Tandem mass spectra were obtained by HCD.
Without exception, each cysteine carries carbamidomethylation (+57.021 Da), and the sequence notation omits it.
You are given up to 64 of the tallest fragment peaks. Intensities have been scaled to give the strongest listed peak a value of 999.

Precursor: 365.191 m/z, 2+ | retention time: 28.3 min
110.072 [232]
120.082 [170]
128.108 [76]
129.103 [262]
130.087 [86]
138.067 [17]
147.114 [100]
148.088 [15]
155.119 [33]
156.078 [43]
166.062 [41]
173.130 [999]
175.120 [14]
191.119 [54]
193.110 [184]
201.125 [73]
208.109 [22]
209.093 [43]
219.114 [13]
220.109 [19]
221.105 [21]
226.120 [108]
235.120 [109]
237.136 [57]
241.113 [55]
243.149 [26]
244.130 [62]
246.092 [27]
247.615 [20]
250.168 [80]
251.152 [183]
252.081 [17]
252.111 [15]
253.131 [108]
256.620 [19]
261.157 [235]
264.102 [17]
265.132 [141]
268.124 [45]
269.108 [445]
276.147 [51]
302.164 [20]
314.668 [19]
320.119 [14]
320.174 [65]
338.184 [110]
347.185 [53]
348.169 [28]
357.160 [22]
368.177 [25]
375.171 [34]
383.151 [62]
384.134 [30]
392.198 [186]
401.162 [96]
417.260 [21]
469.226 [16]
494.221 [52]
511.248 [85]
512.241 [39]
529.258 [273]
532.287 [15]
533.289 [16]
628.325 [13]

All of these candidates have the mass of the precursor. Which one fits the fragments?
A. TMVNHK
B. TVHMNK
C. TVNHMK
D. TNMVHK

B (TVHMNK). Totals of matched b and y ions: 3 for A, 10 for B, 6 for C and 3 for D.

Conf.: confident
Interpreted peaks:
173.130: a2
269.108: int(HM)
529.258: y4
129.103: y1-H2O
261.157: y2
110.072: imm(H)
392.198: y3
265.132: y4(2+)
338.184: b3
147.114: y1
130.087: y1-NH3
511.248: y4-H2O
201.125: b2
320.174: b3-H2O
383.151: int(HMN)
244.130: y2-NH3
237.136: int(VH)
241.113: int(HM-CO)
375.171: y3-NH3
246.092: int(MN)
243.149: y2-H2O
368.177: int(VHM)
314.668: y5(2+)
256.620: y4-NH3(2+)
469.226: b4
628.325: y5